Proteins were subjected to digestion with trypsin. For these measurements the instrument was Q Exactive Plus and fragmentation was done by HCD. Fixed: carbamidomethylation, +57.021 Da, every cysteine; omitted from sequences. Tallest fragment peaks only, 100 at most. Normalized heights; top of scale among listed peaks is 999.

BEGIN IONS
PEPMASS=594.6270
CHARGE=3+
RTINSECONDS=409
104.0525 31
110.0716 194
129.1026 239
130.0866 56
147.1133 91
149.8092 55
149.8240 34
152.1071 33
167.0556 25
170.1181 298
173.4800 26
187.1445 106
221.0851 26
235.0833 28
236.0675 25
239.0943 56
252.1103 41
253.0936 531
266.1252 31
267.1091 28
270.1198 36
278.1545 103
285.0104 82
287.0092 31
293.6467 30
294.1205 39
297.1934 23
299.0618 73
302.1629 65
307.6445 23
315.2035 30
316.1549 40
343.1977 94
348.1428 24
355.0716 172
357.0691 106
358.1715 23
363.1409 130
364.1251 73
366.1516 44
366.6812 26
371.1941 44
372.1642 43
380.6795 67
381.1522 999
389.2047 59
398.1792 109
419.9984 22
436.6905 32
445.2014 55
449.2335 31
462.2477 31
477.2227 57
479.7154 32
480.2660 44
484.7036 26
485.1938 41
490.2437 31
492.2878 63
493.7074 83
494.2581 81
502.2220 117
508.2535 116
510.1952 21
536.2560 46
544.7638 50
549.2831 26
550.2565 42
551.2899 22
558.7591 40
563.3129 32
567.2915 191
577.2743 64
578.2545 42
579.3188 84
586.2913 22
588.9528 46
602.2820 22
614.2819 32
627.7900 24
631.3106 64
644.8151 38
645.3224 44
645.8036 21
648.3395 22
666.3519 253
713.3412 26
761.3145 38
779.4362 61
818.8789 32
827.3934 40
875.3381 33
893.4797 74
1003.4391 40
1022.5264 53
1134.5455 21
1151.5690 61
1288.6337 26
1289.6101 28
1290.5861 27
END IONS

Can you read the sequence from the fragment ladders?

Precursor m/z = 594.6270, charge = 3+, neutral mass = 1780.859 Da.

y series, reading in from the C-terminus, initial value water plus a proton (19.018):
y1 147.1133: +128.0955 = K
y2 278.1545: +131.0412 = M
y ion 492.2878: +214.1333 = perhaps L/I + T (order unknown)
y ion 579.3188: +87.0310 = S
y ion 666.3519: +87.0331 = S
y ion 779.4362: +113.0843 = L/I
y ion 893.4797: +114.0435 = N
y ion 1022.5264: +129.0467 = E
y ion 1151.5690: +129.0426 = E
y ion 1288.6337: +137.0647 = H
Delta (MH+ - last y): 493.23 = an open gap

Reading the b ions from the N-terminus, with a proton (1.007) as the start:
b ion 631.3106: +630.3033 = an open gap
b ion 1003.4391: +372.1285 = an open gap
b ion 1290.5861: +287.1470 = perhaps M + R (order unknown)
Difference between MH+ less water and the last b ion: 473.27 = an open gap

Partial sequence: (493.23 Da)HEENLSS(214.1333 Da)MK. Each L may be isoleucine.

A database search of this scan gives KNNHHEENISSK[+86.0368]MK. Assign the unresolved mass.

493.23 Da is KNNH, whose residues add up to 493.240.
214.1333 Da is K[+86.0368], whose residues add up to 214.132.
Whole peptide: calculated 1780.853 Da, measured 1780.859.

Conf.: highly likely
Assigned peaks: y5 at 666.3519, y1-H2O at 129.1026, immonium H at 110.0716, b8++ at 502.2220, y2 at 278.1545, y1 at 147.1133, y4 at 579.3188, b8-NH3++ at 493.7074, y7 at 893.4797, b6++ at 380.6795, b5 at 631.3106, y3 at 492.2878, y9 at 1151.5690, y6 at 779.4362, int SSK[+86.0368] at 389.2047, b4-NH3 at 477.2227, y1-NH3 at 130.0866, b7++ at 445.2014, y8 at 1022.5264, p-NH3+++ at 588.9528, int SSK[+86.0368]-H2O at 371.1941, int NNH at 366.1516, y10++ isotope at 645.3224, b6-NH3++ at 372.1642, b9-NH3++ at 550.2565, b9++ at 558.7591, b8 at 1003.4391, y13++ at 827.3934, b5++ at 316.1549, y10++ at 644.8151, y13-NH3++ at 818.8789, b5-NH3 at 614.2819, b7-NH3++ at 436.6905, immonium M at 104.0525, b11 at 1290.5861, y11++ at 713.3412, y10 at 1288.6337, b5-NH3++ at 307.6445, b10++ at 602.2820, y5-H2O at 648.3395, y9-NH3 at 1134.5455, int HEEN at 510.1952, b11++ at 645.8036